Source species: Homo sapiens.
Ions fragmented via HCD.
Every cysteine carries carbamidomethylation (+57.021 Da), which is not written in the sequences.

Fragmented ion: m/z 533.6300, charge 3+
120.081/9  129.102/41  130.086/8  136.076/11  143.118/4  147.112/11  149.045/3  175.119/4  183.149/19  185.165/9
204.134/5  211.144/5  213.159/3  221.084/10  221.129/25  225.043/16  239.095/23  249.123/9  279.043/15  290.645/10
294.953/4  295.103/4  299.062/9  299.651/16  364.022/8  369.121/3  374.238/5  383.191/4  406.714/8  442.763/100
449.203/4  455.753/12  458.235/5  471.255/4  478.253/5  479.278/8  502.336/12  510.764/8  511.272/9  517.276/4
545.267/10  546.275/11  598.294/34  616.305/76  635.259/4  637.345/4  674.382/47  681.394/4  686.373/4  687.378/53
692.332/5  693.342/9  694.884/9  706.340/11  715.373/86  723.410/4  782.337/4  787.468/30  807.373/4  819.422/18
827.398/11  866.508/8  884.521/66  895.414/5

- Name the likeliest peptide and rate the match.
  RPSSTSVPLGDKGLGK, probability 90%

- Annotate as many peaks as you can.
  y1-18 129.10; y1-17 130.09; y1 147.11; internal-PL-28 183.15; y2 204.13; internal-PL 211.14; b6-18(2+) 299.65; y4 374.24; internal-PLGD 383.19; b8(2+) 406.71; y9(2+) 442.76; y5 502.34; b6-18 598.29; b6 616.31; y7 674.38; a7 687.38; b7 715.37; y8 787.47; y9-18 866.51; y9 884.52

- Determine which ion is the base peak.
  m/z 442.763 is y9(2+): the last 9 residues (PLGDKGLGK), charge 2+.